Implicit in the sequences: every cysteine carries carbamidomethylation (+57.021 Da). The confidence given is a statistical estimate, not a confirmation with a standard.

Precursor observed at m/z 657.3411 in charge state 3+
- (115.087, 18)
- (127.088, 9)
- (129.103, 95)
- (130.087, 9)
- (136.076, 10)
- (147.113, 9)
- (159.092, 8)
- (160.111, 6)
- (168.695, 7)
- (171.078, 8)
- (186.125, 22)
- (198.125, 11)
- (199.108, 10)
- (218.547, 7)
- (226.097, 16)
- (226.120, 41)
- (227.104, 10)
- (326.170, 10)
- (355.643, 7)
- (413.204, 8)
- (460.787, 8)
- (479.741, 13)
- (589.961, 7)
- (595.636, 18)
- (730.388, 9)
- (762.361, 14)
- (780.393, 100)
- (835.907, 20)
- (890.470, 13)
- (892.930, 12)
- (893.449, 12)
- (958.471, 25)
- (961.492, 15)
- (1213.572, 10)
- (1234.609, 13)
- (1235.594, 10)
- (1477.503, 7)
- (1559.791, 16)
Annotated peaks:
147.113	y1
762.361	y7
890.470	y8
961.492	y9
1234.609	y11
1559.791	y14
780.393	y14^2
892.930	y16^2
595.636	y16^3
186.125	b2
129.103	y1-18
130.087	y1-17
835.907	y15-17^2
326.170	int(PEV)
413.204	int(PEVS)
159.092	Imm-W
Shortlist:
#1 GKPQPEVSWAKDNADLSK	very likely
Mods: none | Theoretical neutral mass: 1968.9905 Da | Precursor mass error: +5.6 ppm | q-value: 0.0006 | Protein match: Titin (TTN, A0ABM5EUM0) | Position in protein: 20302-20319 | Protein's organism: Pogona vitticeps | Stretches of unproven order: G1-K2, P3-Q4, P5-V7, S8-W9, D12-S17

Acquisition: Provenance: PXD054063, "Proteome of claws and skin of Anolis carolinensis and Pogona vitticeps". The study's record names Anolis carolinensis and Pogona vitticeps. Sample conditions: material: back skin. The protease used was trypsin. Acquired on Orbitrap Exploris 480 with HCD.